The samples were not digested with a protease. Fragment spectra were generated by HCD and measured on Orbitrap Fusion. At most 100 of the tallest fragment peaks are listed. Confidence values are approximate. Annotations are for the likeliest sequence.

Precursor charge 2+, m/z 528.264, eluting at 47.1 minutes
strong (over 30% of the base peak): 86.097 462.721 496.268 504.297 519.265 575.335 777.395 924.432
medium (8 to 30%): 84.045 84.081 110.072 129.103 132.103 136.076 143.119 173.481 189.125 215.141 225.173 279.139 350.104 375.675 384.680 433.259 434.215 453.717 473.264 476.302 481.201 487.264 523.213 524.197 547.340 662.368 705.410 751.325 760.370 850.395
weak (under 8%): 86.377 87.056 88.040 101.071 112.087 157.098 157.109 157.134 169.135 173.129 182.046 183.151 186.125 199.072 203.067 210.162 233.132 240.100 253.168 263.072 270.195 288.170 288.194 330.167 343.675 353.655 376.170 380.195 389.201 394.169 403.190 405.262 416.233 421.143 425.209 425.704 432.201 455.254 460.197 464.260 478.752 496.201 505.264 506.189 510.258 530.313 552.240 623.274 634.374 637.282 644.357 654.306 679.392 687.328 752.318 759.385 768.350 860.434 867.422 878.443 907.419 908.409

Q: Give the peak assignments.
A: 132.10 (y1 +L); 279.14 (y2 +M(+15.99)); 394.17 (y3 +D); 481.20 (y4 +S); 552.24 (y5 +A); 623.27 (y6 +A); 270.20 (b2 +RL); 433.26 (b3 +Y); 504.30 (b4 +A); 575.34 (b5 +A); 288.17 (b5(2+)); 662.37 (b6 +S); 777.40 (b7 +D); 389.20 (b7(2+)); 924.43 (b8 +M(+15.99)); 462.72 (b8(2+)); 215.14 (y2-CH4SO); 330.17 (y3-CH4SO); 253.17 (b2-NH3); 416.23 (b3-NH3); 644.36 (b6-H2O); 759.39 (b7-H2O); 760.37 (b7-NH3); 380.20 (b7-H2O(2+)); 860.43 (b8-CH4SO); 453.72 (b8-H2O(2+)); 405.26 (a3); 476.30 (a4); 547.34 (a5); 634.37 (a6); 496.27 (p-CH4SO(2+)); 519.27 (p-H2O(2+)); 203.07 (internal SD); 263.07 (internal DM(+15.99)); 350.10 (internal SDM(+15.99)); 421.14 (internal ASDM(+15.99)); 86.10 (immonium L/I); 88.04 (immonium D); 112.09 (immonium R-NH3); 136.08 (immonium Y)

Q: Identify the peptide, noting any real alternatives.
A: RLYAASDM(+15.99)L (prob. 0.99)
Another precursor seems to contribute: QQM(+15.99)HLNVGL/2 at m/z 528.27, with 189.13 (y2); 288.19 (y3); 654.31 (b5); 768.35 (b6); 867.42 (b7)